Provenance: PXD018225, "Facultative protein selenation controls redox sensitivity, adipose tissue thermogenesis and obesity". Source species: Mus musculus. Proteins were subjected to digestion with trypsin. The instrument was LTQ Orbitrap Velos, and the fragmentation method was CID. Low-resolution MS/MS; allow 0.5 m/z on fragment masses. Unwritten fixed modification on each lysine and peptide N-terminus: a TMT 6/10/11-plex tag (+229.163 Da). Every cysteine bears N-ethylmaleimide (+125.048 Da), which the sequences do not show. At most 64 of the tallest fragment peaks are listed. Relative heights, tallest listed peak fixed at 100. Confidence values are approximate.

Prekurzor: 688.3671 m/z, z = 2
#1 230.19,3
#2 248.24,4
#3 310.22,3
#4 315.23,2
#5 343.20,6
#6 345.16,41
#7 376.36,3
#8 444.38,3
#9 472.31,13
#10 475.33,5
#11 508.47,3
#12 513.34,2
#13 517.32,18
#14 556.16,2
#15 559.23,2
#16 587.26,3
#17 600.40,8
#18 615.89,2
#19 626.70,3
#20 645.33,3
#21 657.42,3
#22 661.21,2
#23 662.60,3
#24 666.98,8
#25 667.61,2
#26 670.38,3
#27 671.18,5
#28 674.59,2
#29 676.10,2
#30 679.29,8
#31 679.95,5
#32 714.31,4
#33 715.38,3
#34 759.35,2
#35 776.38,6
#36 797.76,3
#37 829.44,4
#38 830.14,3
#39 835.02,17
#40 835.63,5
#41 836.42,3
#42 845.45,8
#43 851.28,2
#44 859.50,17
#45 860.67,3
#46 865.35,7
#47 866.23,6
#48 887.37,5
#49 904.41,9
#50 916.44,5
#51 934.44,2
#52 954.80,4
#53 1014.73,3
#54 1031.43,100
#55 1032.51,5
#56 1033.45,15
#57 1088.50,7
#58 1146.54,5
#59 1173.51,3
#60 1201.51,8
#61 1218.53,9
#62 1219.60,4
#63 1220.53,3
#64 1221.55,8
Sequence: LEQGGMADGLR
ID confidence: almost certain
Mods: only the fixed ones
Formula: C54[13C]4H99N16[15N]O19S
Precursor mass error: +4.9 ppm
Matched intensity: 61%
Bonds covered: 10 of 10
Protein: U4/U6.U5 tri-snRNP-associated protein 1 (Sart1, Q9Z315)
Organism: Mus musculus
Precursor neutral mass: 1374.720 Da
Order taken from the database: none
Interpreted peaks:
#1 230.19,3 <?>
#2 248.24,4 <?>
#3 310.22,3 <?>
#4 315.23,2 <a1>
#5 343.20,6 <b1>
#6 345.16,41 <y3>
#7 376.36,3 <?>
#8 444.38,3 <a2>
#9 472.31,13 <b2>
#10 475.33,5 <?>
#11 508.47,3 <?>
#12 513.34,2 <y5-H2O>
#13 517.32,18 <y10(2+)>
#14 556.16,2 <?>
#15 559.23,2 <?>
#16 587.26,3 <?>
#17 600.40,8 <b3>
#18 615.89,2 <?>
#19 626.70,3 <?>
#20 645.33,3 <y6-NH3>
#21 657.42,3 <b4>
#22 661.21,2 <?>
#23 662.60,3 <?>
#24 666.98,8 <?>
#25 667.61,2 <?>
#26 670.38,3 <?>
#27 671.18,5 <?>
#28 674.59,2 <?>
#29 676.10,2 <?>
#30 679.29,8 <precursor-H2O(2+)>
#31 679.95,5 <?>
#32 714.31,4 <b5>
#33 715.38,3 <?>
#34 759.35,2 <y8-NH3>
#35 776.38,6 <y8>
#36 797.76,3 <?>
#37 829.44,4 <?>
#38 830.14,3 <?>
#39 835.02,17 <?>
#40 835.63,5 <?>
#41 836.42,3 <?>
#42 845.45,8 <b6>
#43 851.28,2 <?>
#44 859.50,17 <?>
#45 860.67,3 <?>
#46 865.35,7 <?>
#47 866.23,6 <?>
#48 887.37,5 <y9-NH3>
#49 904.41,9 <y9>
#50 916.44,5 <b7>
#51 934.44,2 <?>
#52 954.80,4 <?>
#53 1014.73,3 <?>
#54 1031.43,100 <b8>
#55 1032.51,5 <b8 13C>
#56 1033.45,15 <y10>
#57 1088.50,7 <b9>
#58 1146.54,5 <?>
#59 1173.51,3 <?>
#60 1201.51,8 <b10>
#61 1218.53,9 <?>
#62 1219.60,4 <?>
#63 1220.53,3 <?>
#64 1221.55,8 <?>